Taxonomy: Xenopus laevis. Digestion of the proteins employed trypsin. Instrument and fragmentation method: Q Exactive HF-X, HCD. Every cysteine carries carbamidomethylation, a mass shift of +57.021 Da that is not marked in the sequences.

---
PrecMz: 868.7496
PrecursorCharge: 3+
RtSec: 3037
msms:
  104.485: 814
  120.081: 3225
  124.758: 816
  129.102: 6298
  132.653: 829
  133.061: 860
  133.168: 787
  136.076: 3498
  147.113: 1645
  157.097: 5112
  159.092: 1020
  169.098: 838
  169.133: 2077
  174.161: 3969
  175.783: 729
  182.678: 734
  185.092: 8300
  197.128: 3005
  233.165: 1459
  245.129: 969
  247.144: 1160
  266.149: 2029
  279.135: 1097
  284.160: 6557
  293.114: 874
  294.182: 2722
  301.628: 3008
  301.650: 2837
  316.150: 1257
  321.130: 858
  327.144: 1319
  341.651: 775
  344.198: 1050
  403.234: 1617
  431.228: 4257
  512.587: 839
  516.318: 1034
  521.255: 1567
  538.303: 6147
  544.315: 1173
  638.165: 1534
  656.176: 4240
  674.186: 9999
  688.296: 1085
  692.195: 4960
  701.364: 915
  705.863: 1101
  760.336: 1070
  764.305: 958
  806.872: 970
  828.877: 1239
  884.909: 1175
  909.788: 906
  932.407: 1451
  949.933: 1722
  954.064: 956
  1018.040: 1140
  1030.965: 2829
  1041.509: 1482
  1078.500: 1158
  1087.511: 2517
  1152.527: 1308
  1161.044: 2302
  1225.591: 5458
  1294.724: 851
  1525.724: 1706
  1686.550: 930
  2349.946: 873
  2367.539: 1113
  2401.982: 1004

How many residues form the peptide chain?
It has 22 residues.

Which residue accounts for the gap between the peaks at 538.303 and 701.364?
The spacing of 163.061 matches tyrosine (Y), whose residue mass is 163.063.

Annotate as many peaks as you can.
147.113	y1 +K
294.182	y2 +F
538.303	y4 +PF
701.364	y5 +Y
1041.509	y8 +PEN
521.255	y8++
1225.591	y10 +PS
705.863	y12++ +GK
1525.724	y13 +N(deam)
884.909	y15++ +DQ
1030.965	y17++ +YE
1087.511	y18++ +L
1161.044	y19++ +F
185.092	b2 +SP
284.160	b3 +V
431.228	b4 +F
544.315	b5 +L
129.102	y1-H2O
1078.500	y18-H2O++
1152.527	y19-NH3++
266.149	b3-H2O
157.097	a2
403.234	a4
516.318	a5
169.133	internal-PV-CO
197.128	internal-PV
245.129	internal-PF
247.144	internal-VF
293.114	internal-YE
344.198	internal-PVF
688.296	internal-PSPENY
120.081	imm(F)
136.076	imm(Y)

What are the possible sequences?
  SPVFLYEDQN(deam)GKPSPENYPFFK [near certain]

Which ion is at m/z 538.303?
At m/z 538.303: y4, corresponding to the last 4 residues (PFFK), charge 1+.

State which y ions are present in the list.
y1, y2, y4, y5, y8, y10, y12, y13, y15, y17, y18 and y19.